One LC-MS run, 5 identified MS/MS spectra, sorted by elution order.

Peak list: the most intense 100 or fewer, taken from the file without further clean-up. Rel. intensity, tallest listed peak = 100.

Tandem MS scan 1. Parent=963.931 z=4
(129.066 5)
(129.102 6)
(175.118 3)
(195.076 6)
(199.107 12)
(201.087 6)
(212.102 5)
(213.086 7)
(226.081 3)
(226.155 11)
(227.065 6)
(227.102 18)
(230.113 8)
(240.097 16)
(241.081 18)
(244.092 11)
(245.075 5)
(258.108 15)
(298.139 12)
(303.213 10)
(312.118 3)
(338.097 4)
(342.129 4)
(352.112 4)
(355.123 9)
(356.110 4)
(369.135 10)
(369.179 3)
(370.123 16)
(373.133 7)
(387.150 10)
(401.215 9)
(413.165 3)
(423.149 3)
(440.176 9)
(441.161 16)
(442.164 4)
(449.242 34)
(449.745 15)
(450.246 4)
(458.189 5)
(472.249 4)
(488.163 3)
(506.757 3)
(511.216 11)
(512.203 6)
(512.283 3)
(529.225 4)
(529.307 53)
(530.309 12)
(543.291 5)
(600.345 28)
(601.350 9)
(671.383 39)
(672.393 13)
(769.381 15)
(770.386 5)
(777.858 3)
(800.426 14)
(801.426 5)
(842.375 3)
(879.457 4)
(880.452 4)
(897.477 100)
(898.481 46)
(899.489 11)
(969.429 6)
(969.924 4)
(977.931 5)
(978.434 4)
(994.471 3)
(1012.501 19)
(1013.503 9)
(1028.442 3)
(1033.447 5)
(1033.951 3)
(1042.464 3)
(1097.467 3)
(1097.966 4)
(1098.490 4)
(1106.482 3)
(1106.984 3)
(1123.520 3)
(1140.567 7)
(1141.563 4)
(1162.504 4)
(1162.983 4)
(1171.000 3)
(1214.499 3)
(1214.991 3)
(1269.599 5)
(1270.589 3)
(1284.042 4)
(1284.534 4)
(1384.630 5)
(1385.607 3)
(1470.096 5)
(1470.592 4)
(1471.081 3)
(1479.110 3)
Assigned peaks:
303.213 y2 +RK
529.307 y4 +PE
600.345 y5 +A
671.383 y6 +A
800.426 y7 +E
897.477 y8 +P
449.242 y8^2
1012.501 y9 +D
506.757 y9^2
1140.567 y10 +Q
1269.599 y11 +E
1384.630 y12 +D
258.108 b2 +QE
387.150 b3 +E
458.189 b4 +A
529.225 b5 +A
977.931 b17^2
1106.482 b19^2 +QE
1171.000 b20^2 +E
129.102 y1-H2O
512.283 y4-NH3
879.457 y8-H2O
880.452 y8-NH3
1123.520 y10-NH3
240.097 b2-H2O
241.081 b2-NH3
369.135 b3-H2O
370.123 b3-NH3
440.176 b4-H2O
441.161 b4-NH3
511.216 b5-H2O
512.203 b5-NH3
369.179 b7-NH3^2
969.429 b17-NH3^2
1033.447 b18-NH3^2
1097.966 b19-NH3^2
1162.504 b20-NH3^2
1284.042 b22-NH3^2
1470.096 b25-NH3^2
230.113 a2
199.107 int. PE-CO
201.087 int. EA
213.086 int. DP
226.155 int. PK
227.065 int. DE-H2O
227.102 int. PE
244.092 int. QD
245.075 int. DE
298.139 int. PEA
342.129 int. DPE
355.123 int. EQD-H2O
373.133 int. EQD
413.165 int. DPEA
488.163 int. DEQD
442.164 b4-NH3+i
449.745 y8^2+i
450.246 y8^2+2i
530.309 y4+i
601.350 y5+i
801.426 y7+i
898.481 y8+i
899.489 y8+2i
969.924 b17-NH3^2+i
978.434 b17^2+i
1013.503 y9+i
1033.951 b18-NH3^2+i
1106.984 b19^2+i
1141.563 y10+i
1284.534 b22-NH3^2+i
1470.592 b25-NH3^2+i
Peptide call: QEEAAPKQEQEREQGSEQEEQDEQDPEAAPERK
Certainty: near certain
Modified residues: none | Formula: C154H242N48O68 | Theoretical neutral mass: 3851.6954 Da | Cleavages seen: 17 of 32 | Observed mass: 3851.695 Da

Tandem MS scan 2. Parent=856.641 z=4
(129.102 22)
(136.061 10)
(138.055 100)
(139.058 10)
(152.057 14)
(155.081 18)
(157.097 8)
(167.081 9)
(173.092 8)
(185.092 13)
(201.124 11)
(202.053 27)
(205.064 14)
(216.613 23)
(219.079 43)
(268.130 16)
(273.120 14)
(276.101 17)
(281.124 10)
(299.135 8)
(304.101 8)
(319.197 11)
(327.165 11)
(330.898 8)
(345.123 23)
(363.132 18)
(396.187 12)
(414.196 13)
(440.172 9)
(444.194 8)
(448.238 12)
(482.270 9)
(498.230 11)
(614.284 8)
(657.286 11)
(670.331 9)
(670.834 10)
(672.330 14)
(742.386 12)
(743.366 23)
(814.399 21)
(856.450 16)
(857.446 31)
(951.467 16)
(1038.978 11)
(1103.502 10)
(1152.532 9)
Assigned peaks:
319.197 y3 +TAK
448.238 y4 +E
672.330 y6 +SH
743.366 y7 +A
814.399 y8 +A
951.467 y9 +H
1038.978 y20^2
1103.502 y21^2 +E
219.079 b2 +AM(ox)
276.101 b3 +G
363.132 b4 +S
129.102 y1-H2O
201.124 y2-NH3
155.081 b2-CH4SO
299.135 b4-CH4SO
345.123 b4-H2O
444.194 b5-H2O
273.120 int. TGN
414.196 int. PSTQ
Peptide call: AM(ox)GSVTGNPSTQAEGESTHTQGKAEHAASHETAK
Certainty: very likely
Modified residues: oxidation on M2 | Formula: C137H219N45O56S | Theoretical neutral mass: 3422.5393 Da | Cleavages seen: 11 of 33 | Observed mass: 3422.535 Da

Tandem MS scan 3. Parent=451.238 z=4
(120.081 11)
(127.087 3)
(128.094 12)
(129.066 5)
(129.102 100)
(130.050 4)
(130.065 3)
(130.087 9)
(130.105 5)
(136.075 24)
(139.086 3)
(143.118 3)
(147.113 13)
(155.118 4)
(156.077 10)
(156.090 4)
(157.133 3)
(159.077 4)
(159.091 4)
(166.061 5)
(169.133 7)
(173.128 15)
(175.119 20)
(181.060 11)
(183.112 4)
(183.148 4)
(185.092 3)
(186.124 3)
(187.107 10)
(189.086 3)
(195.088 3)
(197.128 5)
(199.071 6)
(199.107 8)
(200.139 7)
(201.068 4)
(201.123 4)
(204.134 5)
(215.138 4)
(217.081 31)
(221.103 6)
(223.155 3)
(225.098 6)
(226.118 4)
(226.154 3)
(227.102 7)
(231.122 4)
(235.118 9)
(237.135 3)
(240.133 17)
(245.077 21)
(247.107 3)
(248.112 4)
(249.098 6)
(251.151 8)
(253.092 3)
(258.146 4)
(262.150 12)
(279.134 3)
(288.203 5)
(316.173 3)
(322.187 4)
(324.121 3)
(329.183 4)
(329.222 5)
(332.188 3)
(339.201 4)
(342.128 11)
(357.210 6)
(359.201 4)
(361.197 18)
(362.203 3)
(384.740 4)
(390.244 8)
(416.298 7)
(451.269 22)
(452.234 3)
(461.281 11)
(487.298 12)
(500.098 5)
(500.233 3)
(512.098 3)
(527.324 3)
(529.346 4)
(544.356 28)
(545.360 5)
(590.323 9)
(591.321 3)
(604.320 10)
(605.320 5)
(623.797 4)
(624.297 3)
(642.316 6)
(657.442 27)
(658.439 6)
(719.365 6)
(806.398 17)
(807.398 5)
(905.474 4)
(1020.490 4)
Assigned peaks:
175.119 y1 +R
262.150 y2 +S
390.244 y3 +K
461.281 y4 +A
590.323 y5 +E
719.365 y6 +E
806.398 y7 +S
905.474 y8 +V
1020.490 y9 +D
623.797 y11^2 +PE
200.139 b2 +AK
329.183 b3 +E
183.112 b2-NH3
156.090 b3-H2O^2
591.321 y5+i
624.297 y11^2+i
807.398 y7+i
Peptide call: AKEKVPEDVSEEAKSR
Certainty: very likely
Modified residues: none | Formula: C75H128N22O29 | Theoretical neutral mass: 1800.9218 Da | Cleavages seen: 12 of 15 | Observed mass: 1800.923 Da

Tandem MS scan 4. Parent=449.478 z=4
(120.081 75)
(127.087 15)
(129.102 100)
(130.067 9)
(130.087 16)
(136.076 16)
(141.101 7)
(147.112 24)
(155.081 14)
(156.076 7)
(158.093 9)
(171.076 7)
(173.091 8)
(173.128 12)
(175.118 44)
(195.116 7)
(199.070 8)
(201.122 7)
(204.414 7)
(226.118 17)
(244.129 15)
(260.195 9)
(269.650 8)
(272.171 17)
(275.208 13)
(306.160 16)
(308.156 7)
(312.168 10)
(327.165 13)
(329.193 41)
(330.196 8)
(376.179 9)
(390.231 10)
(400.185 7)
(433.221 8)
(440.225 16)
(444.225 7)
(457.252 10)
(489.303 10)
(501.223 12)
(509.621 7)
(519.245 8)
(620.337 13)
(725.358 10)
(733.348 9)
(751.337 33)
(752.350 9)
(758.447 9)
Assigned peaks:
147.112 y1 +K
275.208 y2 +K
390.231 y3 +D
489.303 y4 +V
620.337 y5 +M
519.245 b5
129.102 y1-H2O
130.087 y1-NH3
400.185 b4-H2O
501.223 b5-H2O
Peptide call: KSDSTVESGVNAMVDKK
Certainty: very likely
Modified residues: none | Formula: C73H127N21O29S | Theoretical neutral mass: 1793.8829 Da | Cleavages seen: 6 of 16 | Observed mass: 1793.883 Da

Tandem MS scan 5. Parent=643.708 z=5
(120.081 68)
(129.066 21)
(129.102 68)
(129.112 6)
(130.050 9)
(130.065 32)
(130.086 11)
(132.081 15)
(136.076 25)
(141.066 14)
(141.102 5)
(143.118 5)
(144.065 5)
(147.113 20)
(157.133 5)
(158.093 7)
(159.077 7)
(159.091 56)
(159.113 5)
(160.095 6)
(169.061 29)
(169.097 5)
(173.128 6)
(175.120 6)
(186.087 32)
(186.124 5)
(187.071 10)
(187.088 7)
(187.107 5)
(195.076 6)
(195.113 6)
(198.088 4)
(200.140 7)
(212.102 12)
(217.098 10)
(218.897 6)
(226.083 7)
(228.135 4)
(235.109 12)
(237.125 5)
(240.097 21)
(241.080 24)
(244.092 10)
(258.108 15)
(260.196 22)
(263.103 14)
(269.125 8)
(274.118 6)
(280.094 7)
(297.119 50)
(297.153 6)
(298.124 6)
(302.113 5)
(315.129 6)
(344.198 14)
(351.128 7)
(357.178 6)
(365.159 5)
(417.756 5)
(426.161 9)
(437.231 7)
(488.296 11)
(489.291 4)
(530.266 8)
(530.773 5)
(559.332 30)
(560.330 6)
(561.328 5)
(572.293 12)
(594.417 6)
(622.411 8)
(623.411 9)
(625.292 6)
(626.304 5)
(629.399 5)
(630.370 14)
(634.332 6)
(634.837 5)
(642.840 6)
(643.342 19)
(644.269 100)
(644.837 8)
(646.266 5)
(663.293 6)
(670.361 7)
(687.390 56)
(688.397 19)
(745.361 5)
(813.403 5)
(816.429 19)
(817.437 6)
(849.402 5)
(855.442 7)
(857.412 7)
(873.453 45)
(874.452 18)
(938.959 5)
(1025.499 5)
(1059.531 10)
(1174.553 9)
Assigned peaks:
147.113 y1 +K
488.296 y4 +NRA
559.332 y5 +A
630.370 y6 +A
687.390 y7 +G
344.198 y7^2
816.429 y8 +E
873.453 y9 +G
437.231 y9^2
1059.531 y10 +W
530.266 y10^2
1174.553 y11 +D
187.071 b2 +EG
315.129 b3 +Q
129.102 y1-H2O
130.086 y1-NH3
200.140 y2-H2O
670.361 y7-NH3
855.442 y9-H2O
169.061 b2-H2O
297.119 b3-H2O
426.161 b4-H2O
159.077 a2
226.083 int. GEG-H2O
240.097 int. EGA-H2O
244.092 int. GEG
258.108 int. EGA
357.178 int. LQD
129.112 Imm-R
159.091 Imm-W
160.095 Imm-W+i
298.124 b3-H2O+i
530.773 y10^2+i
560.330 y5+i
688.397 y7+i
817.437 y8+i
874.452 y9+i
Peptide call: EGQEQNASGKEQEAKGQLQDWGEGAANRAK
Certainty: very likely
Modified residues: none | Formula: C131H208N44O51 | Theoretical neutral mass: 3213.5035 Da | Cleavages seen: 11 of 29 | Observed mass: 3213.504 Da

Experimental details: Sample conditions: material: conidial surface peptides (trypsin shaving); medium: potato dextrose agar. Proteolysis was carried out with trypsin. Instrument | Q Exactive HF.